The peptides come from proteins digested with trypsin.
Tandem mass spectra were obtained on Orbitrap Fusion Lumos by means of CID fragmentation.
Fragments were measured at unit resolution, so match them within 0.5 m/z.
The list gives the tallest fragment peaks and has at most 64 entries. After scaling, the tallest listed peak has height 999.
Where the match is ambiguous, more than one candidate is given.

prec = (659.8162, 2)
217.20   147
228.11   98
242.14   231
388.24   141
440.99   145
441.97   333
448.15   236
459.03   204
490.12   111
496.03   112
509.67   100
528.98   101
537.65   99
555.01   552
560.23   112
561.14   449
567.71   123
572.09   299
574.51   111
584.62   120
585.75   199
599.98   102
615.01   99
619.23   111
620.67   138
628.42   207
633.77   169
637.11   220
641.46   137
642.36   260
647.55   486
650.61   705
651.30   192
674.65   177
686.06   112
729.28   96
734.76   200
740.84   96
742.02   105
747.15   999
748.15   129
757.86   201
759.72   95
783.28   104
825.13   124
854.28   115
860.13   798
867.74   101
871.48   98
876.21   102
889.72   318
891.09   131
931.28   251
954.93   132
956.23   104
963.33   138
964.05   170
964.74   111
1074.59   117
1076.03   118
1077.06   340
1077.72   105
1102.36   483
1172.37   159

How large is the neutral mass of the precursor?
From (m/z − 1.00728) × 2 we get 1317.618 Da.

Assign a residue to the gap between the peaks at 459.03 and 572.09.
Spacing 113.06 -> leucine or isoleucine (L/I), residue mass 113.08.

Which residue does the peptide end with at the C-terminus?
Lysine, written K.

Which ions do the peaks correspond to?
- y6, 747.15
- y7, 860.13
- precursor-H2O^2, 650.61
- y10, 1102.36
- y5, 561.14
- b5-NH3, 441.97
- b6, 572.09
- y8, 931.28
- y4, 448.15
- b5, 459.03
- b11, 1172.37
- b5-H2O, 440.99
- y6+i, 748.15
- b8-NH3, 854.28

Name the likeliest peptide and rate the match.
SEGNAIWLDADK, 0.99